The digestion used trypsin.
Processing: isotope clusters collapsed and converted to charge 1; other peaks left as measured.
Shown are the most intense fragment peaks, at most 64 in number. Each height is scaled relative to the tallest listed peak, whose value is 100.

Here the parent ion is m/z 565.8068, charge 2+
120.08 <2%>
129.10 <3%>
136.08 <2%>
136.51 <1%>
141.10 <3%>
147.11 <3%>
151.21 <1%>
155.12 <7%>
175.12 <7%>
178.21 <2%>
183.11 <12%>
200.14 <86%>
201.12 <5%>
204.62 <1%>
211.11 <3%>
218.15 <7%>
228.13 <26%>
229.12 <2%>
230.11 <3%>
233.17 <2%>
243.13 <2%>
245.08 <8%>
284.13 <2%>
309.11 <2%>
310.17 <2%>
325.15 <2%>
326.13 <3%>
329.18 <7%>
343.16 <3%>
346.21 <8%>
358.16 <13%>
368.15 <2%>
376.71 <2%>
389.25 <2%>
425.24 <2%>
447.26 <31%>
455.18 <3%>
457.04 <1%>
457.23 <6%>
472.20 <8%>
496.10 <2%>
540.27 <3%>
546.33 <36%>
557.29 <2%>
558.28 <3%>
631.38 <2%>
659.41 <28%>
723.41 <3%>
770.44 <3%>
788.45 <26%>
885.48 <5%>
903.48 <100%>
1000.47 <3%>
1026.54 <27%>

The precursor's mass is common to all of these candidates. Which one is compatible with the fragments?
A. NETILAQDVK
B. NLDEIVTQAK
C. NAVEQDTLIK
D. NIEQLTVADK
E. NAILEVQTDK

Final answer: B, NLDEIVTQAK. Matches (b and y ions) = 1 for A, 11 for B, 1 for C, 3 for D and 1 for E.

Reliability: 99%
Fragment annotation: 129.10 [y1-H2O], 147.11 [y1], 200.14 [a2], 201.12 [y2-NH3], 211.11 [b2-NH3], 218.15 [y2], 228.13 [b2], 229.12 [int. LD], 230.11 [int. TQ], 245.08 [int. DE], 325.15 [b3-H2O], 326.13 [b3-NH3], 329.18 [y3-NH3], 343.16 [b3], 346.21 [y3], 358.16 [int. LDE], 447.26 [y4], 455.18 [b4-NH3], 457.23 [int. DEIV], 472.20 [b4], 546.33 [y5], 557.29 [precursor-NH3²⁺], 659.41 [y6], 770.44 [y7-H2O], 788.45 [y7], 903.48 [y8]